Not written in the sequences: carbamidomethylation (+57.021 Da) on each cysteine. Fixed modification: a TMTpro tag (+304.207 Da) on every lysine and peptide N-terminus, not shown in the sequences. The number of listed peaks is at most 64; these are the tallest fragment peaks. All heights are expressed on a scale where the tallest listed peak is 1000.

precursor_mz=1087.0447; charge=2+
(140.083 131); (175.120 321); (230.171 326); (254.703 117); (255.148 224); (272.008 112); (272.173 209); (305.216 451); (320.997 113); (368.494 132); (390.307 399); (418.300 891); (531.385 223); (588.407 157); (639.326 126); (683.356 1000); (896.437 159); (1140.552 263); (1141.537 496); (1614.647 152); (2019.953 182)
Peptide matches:
  LLGSENDTGSPDFYTPR	fairly high, 90%
Modified residues: only the fixed ones | Calculated mass: 2172.0660 Da | Mass error: +4.1 ppm | Intensity explained: 63% | Cleavages seen: 6 of 16 | Protein: FERM domain-containing protein 4A (Frmd4a, Q8BIE6) | Position in protein: 703-719 | Neutral mass: 2172.075 Da | Residues the ladder does not order: S4-D12, F13-T15
Fragment matches:
  683.356 y5
  418.300 b1
  305.216 tag ion
  390.307 a1
  175.120 y1
  255.148 y2-NH3
  531.385 b2
  272.173 y2
  588.407 b3

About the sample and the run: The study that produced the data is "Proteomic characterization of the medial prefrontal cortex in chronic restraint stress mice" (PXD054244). In terms of species, the sample is from Mus musculus. The sample: material: medial prefrontal cortex. Protein digestion was performed with trypsin. What were the spectra measured on? Orbitrap Fusion Lumos.